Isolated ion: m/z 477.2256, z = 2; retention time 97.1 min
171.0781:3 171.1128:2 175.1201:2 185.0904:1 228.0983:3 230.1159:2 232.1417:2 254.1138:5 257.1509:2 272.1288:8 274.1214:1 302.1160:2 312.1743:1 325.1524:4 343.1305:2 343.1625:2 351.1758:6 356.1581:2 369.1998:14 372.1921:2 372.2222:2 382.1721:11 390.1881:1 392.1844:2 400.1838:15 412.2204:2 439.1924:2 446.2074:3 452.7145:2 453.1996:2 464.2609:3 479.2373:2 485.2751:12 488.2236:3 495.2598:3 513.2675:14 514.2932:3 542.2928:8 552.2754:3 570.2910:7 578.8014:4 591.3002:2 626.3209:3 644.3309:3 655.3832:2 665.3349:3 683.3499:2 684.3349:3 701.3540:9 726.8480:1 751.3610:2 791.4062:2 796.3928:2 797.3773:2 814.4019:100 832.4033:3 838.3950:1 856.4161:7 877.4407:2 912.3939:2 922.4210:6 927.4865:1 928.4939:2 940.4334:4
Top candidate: NPGSDGPPGR [35%] or anything else [65%]
Assigned peaks: y1 = 175.12; y2 = 232.14; y7^2+ = 343.16; b4 = 356.16

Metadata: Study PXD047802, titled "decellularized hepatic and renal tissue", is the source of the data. organism=Mus musculus. Protease used: trypsin. Instrument of acquisition: impact II.